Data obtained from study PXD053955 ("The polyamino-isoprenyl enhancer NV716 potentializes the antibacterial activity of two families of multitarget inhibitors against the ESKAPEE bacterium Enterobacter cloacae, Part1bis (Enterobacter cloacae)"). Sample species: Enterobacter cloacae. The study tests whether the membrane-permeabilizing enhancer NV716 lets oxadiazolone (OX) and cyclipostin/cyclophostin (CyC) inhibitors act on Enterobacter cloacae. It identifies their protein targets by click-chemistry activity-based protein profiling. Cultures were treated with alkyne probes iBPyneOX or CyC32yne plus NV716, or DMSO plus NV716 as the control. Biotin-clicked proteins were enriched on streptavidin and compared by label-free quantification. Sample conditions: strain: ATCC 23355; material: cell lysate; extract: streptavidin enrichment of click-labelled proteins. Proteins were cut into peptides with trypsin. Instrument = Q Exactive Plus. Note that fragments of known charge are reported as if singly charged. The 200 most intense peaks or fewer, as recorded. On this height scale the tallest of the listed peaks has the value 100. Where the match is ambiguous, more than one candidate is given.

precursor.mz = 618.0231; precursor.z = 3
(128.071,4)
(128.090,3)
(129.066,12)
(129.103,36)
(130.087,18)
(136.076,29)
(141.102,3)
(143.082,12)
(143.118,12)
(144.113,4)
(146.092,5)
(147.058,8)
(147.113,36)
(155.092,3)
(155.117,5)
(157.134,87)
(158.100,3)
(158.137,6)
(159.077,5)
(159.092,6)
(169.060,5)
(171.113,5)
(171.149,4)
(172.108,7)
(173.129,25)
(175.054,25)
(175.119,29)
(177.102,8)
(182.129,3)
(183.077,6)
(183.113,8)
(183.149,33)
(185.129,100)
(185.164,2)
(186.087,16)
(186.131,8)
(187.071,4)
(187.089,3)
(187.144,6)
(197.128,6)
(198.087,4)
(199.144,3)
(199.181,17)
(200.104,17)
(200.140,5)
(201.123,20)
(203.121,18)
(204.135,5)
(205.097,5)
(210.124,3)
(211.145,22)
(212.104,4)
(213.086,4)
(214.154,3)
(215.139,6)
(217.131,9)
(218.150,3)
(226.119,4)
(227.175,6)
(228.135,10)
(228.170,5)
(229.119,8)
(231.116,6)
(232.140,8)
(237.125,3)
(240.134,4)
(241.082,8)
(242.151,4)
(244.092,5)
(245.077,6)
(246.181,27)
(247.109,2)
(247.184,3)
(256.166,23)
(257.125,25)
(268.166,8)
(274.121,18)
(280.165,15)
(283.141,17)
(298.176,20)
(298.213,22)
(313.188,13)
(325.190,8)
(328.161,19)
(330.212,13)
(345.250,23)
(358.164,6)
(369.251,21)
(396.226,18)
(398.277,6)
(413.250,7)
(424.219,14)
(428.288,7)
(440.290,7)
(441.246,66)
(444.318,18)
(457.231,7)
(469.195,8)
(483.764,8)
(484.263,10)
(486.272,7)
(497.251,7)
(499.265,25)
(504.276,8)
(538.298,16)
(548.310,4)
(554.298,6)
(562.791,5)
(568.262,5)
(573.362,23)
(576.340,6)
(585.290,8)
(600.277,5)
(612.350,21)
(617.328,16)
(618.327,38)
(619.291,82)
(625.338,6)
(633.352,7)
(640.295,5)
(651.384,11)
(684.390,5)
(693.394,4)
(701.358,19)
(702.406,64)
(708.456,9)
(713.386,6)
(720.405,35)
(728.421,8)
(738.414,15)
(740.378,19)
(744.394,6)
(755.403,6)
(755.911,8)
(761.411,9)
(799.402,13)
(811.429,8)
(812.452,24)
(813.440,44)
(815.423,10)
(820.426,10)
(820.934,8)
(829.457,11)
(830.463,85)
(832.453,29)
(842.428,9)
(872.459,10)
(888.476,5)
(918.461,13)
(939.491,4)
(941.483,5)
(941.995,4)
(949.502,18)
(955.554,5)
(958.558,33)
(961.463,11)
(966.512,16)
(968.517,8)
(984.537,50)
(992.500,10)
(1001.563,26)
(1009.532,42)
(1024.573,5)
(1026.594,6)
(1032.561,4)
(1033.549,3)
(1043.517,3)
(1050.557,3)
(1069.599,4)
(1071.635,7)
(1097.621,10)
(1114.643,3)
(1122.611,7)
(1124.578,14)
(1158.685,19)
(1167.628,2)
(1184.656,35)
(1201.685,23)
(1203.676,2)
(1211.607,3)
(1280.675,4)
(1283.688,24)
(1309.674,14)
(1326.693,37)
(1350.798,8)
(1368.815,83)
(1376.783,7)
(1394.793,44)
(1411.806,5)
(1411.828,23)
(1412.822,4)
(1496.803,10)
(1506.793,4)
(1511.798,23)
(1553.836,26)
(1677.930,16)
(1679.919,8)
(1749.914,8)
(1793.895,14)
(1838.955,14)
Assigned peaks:
AG internal: 129.066
y1-H2O: 129.103
y1-NH3: 130.087
AA internal: 143.082
y1: 147.113
a2: 157.134
a2 isotope: 158.137
VV-CO internal: 171.149
y3++: 173.129
LS-H2O internal: 183.113
PL-CO internal: 183.149
b2: 185.129
GQ internal: 186.087
b2 isotope: 186.131
GQ internal isotope: 187.089
VV internal: 199.144
AAG internal: 200.104
LS internal: 201.123
PL internal: 211.145
QP internal: 226.119
a3: 228.170
EV internal: 229.119
y2: 246.181
y2 isotope: 247.184
b3: 256.166
AGQ internal: 257.125
PLS-H2O internal: 280.165
GQP internal: 283.141
PLS internal: 298.176
VVV internal: 298.213
b4: 313.188
AAGQ internal: 328.161
y3: 345.250
EEV internal: 358.164
GQPL internal: 396.226
a5: 413.250
b5-NH3: 424.219
b5: 441.246
y4: 444.318
EEVV internal: 457.231
b6: 538.298
y5: 573.362
precursor-NH3+++: 612.350
b7: 651.384
y6-H2O: 684.390
y6: 702.406
b8-H2O: 720.405
b8: 738.414
y7-H2O: 812.452
y7-NH3: 813.440
y7: 830.463
y8-NH3: 984.537
y8: 1001.563
y9-NH3: 1097.621
y9: 1114.643
y10-NH3: 1184.656
y10: 1201.685
y12-NH3: 1394.793
y12: 1411.828
y12 isotope: 1412.822
Suggested sequence: IAAGQPLSIK[Carbamyl]QEEVVVK
Confidence in the match: 90%
Other candidates: none
PTMs: carbamylation on K10; Theoretical neutral mass: 1851.0466 Da; Precursor error: +0.5 ppm; Intensity explained: 49%; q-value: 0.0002; Order taken from the database: I1-A2